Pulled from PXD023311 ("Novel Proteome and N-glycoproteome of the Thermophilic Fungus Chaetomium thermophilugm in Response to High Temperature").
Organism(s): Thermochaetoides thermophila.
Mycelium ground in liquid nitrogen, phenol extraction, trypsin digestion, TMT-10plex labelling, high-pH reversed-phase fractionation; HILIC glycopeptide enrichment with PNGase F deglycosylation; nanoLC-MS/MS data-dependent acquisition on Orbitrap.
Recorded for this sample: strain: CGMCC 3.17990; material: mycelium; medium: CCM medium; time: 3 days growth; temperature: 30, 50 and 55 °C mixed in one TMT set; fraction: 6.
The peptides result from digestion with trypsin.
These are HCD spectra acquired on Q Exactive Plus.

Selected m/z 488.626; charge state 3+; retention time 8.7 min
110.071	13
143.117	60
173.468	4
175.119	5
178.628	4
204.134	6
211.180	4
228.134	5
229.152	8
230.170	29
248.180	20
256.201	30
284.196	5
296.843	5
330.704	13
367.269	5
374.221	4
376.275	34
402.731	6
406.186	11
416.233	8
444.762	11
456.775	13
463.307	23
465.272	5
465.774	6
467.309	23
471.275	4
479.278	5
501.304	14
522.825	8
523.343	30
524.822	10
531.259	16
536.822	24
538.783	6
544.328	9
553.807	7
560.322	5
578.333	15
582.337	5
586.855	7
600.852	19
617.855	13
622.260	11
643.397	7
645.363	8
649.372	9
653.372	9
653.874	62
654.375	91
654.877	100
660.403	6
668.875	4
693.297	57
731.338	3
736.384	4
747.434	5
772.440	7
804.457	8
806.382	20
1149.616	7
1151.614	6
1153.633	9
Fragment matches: 376.275 -> y1 +K(+229.16) | 367.269 -> y2++ +K(+229.16) | 467.309 -> y4++ +AE | 524.822 -> y5++ +D | 582.337 -> y6++ +D | 416.233 -> b2 +(+229.16)-AD | 531.259 -> b3 +D | 731.338 -> b5 +AE | 230.170 -> intact tag
Top candidate: (+229.16)-ADDAEK(+229.16)K(+229.16)
P(correct): 0.90
Intensity explained: 13%
Source protein: Clustered mitochondria protein homolog (CLU1, G0S6Y4)
Protein positions: 633-639
Observed mass: 1462.856 Da
Order taken from the database: A4-E5